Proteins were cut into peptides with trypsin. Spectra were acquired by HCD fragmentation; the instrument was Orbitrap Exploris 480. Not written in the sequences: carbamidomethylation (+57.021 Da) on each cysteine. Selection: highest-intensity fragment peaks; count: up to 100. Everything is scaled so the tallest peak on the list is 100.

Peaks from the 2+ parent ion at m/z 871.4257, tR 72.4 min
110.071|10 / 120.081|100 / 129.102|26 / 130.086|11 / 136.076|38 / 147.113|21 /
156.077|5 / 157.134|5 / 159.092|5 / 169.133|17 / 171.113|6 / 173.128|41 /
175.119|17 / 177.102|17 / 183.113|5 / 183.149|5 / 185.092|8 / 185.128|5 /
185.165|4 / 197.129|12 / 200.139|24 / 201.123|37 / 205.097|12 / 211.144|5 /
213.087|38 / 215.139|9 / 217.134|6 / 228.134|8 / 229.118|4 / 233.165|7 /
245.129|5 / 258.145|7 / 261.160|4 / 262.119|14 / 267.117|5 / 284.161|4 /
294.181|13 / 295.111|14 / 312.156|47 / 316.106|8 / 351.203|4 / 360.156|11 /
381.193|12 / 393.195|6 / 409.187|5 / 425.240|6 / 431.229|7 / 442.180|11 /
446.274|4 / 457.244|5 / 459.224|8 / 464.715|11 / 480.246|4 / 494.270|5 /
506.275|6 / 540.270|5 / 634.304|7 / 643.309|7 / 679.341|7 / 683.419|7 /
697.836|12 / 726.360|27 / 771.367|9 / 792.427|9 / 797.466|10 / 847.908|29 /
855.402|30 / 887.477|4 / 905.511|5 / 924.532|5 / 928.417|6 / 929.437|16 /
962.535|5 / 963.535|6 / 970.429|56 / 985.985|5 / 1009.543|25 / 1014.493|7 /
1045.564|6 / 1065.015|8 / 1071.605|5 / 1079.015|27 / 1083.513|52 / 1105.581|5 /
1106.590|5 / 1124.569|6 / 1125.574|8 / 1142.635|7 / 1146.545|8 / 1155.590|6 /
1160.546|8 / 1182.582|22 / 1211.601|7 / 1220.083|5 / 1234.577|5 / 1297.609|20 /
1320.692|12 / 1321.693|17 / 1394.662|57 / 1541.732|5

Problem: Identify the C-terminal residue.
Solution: The residue is arginine (R).

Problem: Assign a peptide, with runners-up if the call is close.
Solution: SIFPDVIDEGYIMSR
Reliability: 99%
Other candidates: none

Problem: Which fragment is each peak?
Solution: 120.081 [F immonium], 1394.662 [y12], 970.429 [y8], 1083.513 [y9], 312.156 [int(PDV)], 173.128 [a2], 213.087 [int(PD)], 136.076 [Y immonium], 201.123 [b2], 855.402 [y7], 726.360 [y6], 1182.582 [y10], 1297.609 [y11], 175.119 [y1], 697.836 [y12(2+)], 360.156 [int(FPD)], 771.367 [y13(2+)], 185.092 [int(PD-CO)], 459.224 [int(FPDV)], 233.165 [int(IF-CO)], 425.240 [int(PDVI)], 217.134 [int(FP-CO)], 506.275 [y4], 393.195 [y3], 1541.732 [y13], 245.129 [int(FP)], 183.113 [b2-H2O], 540.270 [int(PDVID)], 229.118 [int(ID)], 261.160 [int(IF)]

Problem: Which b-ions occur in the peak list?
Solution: b2.

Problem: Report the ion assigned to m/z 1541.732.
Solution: You are looking at y13 at m/z 1541.732, which corresponds to the last 13 residues (FPDVIDEGYIMSR), charge 1+.

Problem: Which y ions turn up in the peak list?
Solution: y1, y3, y4, y6, y7, y8, y9, y10, y11, y12 and y13.